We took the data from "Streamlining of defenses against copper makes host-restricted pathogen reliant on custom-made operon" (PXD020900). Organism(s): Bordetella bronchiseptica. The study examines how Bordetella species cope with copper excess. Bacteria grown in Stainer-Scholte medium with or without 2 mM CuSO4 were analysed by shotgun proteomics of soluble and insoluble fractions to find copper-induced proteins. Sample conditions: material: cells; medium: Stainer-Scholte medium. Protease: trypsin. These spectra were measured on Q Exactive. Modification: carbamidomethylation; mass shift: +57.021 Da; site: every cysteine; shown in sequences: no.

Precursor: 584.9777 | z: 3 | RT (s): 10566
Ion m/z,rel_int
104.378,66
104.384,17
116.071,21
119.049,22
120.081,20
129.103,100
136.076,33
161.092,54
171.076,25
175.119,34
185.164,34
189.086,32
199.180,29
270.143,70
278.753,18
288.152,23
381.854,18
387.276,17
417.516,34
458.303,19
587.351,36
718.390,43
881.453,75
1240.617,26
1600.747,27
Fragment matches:
175.12  y1
458.30  y4
587.35  y5
718.39  y6
881.45  y7
189.09  b2
288.15  b3
171.08  b2-H2O
270.14  b3-H2O
161.09  a2
136.08  immonium Y
Interpretation: TSVIIDDKYMELAVR
Posterior probability: 99%
Mods: none | Formula: C77H129N19O25S | Precursor mass error: -0.9 ppm | Intensity explained: 50% | Bond coverage: 7 of 14 | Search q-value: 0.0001 | Source protein: Aspartokinase (L490_1512, A0ABR4R9W2) | Position in protein: 400-414 | Organism: Bordetella bronchiseptica | Measured neutral mass: 1751.911 Da